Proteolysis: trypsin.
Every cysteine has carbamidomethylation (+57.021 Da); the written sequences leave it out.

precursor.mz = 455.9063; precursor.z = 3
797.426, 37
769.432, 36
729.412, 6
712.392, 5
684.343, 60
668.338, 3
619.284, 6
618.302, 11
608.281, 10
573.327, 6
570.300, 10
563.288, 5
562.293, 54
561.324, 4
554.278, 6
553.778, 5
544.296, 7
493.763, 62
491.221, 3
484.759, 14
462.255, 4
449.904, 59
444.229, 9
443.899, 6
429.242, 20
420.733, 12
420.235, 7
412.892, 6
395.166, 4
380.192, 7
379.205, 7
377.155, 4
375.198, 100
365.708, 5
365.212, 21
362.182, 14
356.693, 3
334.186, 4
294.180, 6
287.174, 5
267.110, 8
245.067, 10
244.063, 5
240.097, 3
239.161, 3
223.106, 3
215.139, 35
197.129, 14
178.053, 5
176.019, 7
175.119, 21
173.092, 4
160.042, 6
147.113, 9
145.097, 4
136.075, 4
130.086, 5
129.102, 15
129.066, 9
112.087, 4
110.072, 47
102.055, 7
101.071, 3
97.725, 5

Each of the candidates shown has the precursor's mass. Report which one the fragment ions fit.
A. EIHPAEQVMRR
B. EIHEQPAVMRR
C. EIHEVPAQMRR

B fits best. Matched fragment ions of the b and y series: 6 for A, 9 for B and 6 for C.

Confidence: secure
Labelled peaks:
y1 175.119
y3 462.255
y4 561.324
y6 729.412
y6^2+ 365.212
y7^2+ 429.242
y8^2+ 493.763
y9^2+ 562.293
y9^3+ 375.198
y10^3+ 412.892
b3 380.192
y4-17 544.296
y6-17 712.392
y6-17^2+ 356.693
y7-17^2+ 420.733
y8-18^2+ 484.759
y9-17^2+ 553.778
b3-18 362.182
b4-18 491.221
b5-18 619.284
a1 102.055
a2 215.139
parent-18^3+ 449.904
int(HE) 267.110
int(HEQ-18) 377.155
int(HEQ) 395.166
imm Q 101.071
imm H 110.072
imm R-17 112.087
y9-17^2+ isotope 554.278